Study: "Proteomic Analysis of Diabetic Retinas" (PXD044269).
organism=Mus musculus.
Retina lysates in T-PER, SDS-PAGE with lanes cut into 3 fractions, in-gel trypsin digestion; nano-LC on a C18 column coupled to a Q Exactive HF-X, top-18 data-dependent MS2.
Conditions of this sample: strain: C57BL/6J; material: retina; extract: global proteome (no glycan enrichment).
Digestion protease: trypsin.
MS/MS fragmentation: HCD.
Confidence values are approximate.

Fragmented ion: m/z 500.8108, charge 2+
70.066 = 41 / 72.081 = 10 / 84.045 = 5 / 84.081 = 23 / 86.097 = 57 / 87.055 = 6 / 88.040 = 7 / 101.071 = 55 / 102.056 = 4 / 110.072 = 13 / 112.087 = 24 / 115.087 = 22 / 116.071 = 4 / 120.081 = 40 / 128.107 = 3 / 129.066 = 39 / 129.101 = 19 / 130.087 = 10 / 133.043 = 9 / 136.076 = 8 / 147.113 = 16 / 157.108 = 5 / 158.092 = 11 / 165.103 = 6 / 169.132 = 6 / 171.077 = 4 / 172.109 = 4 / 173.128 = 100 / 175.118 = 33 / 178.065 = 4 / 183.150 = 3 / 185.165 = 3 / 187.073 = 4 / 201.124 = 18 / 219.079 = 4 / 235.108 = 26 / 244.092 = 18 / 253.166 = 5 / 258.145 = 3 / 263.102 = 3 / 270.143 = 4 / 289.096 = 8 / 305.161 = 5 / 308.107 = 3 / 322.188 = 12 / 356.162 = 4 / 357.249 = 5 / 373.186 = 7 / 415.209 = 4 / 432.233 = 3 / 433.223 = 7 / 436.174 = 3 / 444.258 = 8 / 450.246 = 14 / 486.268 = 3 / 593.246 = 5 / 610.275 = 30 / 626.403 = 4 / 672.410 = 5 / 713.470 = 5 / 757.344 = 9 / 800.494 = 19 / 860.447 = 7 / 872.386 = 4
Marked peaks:
* 173.128 = a(2)
* 86.097 = immonium L/I
* 101.071 = immonium Q
* 70.066 = immonium P
* 84.081 = immonium K-NH3
* 800.494 = y(7)
* 129.101 = y(1)-H2O
* 201.124 = b(2)
* 147.113 = y(1)
* 130.087 = y(1)-NH3
* 84.045 = immonium Q-NH3
* 270.143 = TPA internal
Candidate: SLQKKTPAK 60%
Precursor neutral mass: 999.607 Da